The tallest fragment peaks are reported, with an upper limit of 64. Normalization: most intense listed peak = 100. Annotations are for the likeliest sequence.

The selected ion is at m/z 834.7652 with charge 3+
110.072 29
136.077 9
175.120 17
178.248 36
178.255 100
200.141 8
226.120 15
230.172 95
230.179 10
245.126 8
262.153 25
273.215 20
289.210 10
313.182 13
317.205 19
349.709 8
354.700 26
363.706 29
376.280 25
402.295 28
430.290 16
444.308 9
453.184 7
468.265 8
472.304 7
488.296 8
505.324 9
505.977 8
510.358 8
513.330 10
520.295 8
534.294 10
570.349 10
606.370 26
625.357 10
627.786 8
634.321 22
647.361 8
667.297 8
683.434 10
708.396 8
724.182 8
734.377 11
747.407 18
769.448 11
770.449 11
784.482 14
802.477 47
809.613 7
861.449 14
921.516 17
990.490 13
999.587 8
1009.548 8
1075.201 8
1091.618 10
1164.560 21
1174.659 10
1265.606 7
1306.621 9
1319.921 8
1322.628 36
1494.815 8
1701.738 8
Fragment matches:
mz,ion
175.120,y1
262.153,y2
634.321,y6
747.407,y7
861.449,y8
990.490,y9
1164.560,y11
1265.606,y12
1322.628,y13
472.304,b2
625.357,b3
313.182,b3 2+
363.706,b4 2+
534.294,b7 2+
245.126,y2-NH3
708.396,b4-H2O
354.700,b4-H2O 2+
468.265,b6-H2O 2+
444.308,a2
110.072,imm H
230.172,tag ion
Likeliest peptide: [TMT6plex]-LEH[Oxidation]TINNLGTSSENLTAAESR, probability 70%
Observed mass: 2501.274 Da

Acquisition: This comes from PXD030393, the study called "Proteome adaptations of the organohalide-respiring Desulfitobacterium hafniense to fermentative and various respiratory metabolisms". Organism of origin: Desulfitobacterium hafniense DCB-2. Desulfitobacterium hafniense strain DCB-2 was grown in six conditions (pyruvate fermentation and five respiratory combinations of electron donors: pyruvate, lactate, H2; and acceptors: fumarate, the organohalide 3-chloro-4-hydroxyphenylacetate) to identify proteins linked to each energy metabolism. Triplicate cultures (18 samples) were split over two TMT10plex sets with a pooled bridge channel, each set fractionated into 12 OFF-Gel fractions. The sample: strain: DCB-2; material: cells; extract: OFF-Gel peptide fraction; fraction: 02. Proteins were proteolysed with trypsin. The spectra come from Orbitrap Fusion Lumos, and fragmentation was by HCD.